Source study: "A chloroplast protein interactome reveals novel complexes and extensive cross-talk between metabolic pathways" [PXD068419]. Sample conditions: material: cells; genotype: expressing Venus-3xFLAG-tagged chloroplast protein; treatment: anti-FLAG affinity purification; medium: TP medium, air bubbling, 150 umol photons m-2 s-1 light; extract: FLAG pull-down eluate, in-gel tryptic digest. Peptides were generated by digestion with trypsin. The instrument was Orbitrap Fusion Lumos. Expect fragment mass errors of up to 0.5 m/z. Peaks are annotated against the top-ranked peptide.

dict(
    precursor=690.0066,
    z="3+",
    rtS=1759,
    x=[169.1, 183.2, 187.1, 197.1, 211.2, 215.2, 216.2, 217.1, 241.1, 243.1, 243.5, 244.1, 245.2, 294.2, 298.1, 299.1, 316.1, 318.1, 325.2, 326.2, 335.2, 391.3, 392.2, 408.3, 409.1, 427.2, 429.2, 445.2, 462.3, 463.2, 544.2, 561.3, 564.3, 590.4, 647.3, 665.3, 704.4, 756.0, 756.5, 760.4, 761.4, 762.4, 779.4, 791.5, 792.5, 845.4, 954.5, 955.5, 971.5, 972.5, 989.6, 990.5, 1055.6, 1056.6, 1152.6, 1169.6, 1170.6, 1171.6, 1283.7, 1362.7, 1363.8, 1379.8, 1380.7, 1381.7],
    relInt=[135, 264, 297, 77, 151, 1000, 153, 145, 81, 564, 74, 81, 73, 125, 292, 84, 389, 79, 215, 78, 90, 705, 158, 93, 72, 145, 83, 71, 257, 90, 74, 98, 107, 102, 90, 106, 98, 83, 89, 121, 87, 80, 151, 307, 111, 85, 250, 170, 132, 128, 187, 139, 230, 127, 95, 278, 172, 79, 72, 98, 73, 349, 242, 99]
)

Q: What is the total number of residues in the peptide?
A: Number of residues: 18.

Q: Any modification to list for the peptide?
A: Negative.

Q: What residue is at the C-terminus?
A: K = lysine.

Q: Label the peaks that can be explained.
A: {"294.2": "y2 +FK", "391.3": "y3 +P", "462.3": "y4 +A", "590.4": "y5 +K", "704.4": "y6 +N", "791.5": "y7 +S", "954.5": "y8 +Y", "1055.6": "y9 +T", "1169.6": "y10 +N", "1379.8": "y12 +PL", "756.0": "y13^2 +M", "243.1": "b2 +LE", "429.2": "b4 +EG", "445.2": "y4-17", "1152.6": "y10-17", "1362.7": "y12-17", "215.2": "a2", "392.2": "y3 iso1", "463.2": "y4 iso1", "792.5": "y7 iso1", "955.5": "y8 iso1", "1056.6": "y9 iso1", "1170.6": "y10 iso1", "1363.8": "y12-17 iso1", "1380.7": "y12 iso1"}

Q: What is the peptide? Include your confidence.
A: LEEGEMPLNTYSNKAPFK
Chance of being right: 0.99

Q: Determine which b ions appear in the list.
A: b2 and b4.